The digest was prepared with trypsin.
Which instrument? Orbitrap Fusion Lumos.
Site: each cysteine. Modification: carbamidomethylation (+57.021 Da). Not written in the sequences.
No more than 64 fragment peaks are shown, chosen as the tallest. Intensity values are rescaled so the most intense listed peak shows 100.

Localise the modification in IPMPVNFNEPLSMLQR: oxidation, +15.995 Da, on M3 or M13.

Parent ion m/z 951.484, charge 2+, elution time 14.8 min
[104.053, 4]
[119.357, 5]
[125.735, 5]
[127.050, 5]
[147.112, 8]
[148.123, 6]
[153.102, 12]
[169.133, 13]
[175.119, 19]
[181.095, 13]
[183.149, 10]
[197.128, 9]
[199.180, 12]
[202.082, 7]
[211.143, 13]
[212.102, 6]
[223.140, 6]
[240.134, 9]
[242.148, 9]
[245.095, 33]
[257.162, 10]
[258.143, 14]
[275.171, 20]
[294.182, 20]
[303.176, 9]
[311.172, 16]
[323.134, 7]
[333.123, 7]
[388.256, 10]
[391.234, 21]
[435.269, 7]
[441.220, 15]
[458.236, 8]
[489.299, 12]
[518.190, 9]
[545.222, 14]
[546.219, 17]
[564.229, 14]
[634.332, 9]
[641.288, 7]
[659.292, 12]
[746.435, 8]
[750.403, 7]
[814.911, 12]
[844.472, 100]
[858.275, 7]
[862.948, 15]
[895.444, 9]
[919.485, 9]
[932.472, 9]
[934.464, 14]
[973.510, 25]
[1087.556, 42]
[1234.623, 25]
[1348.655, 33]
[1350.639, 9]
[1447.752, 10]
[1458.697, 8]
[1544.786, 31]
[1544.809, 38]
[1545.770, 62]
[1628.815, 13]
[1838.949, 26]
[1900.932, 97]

site: M3 | peptide: IPM[Oxidation]PVNFNEPLSMLQR. Placement on M3 fits y7 at 844.472, y9 at 1087.556 and y11 at 1348.655; placement on M13 does not.

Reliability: 99%
Fragment annotation: 844.47 y7; 1087.56 y9; 1348.66 y11; 1544.79 y13; 973.51 y8; 1234.62 y10; 391.23 b4-CH4SO; 294.18 b3-CH4SO; 175.12 y1; 311.17 internal PVN; 211.14 b2; 1447.75 y12; 183.15 a2; 919.49 p-CH4SO(2+); 634.33 y5; 303.18 y2; 458.24 internal PVNF; 104.05 imm. M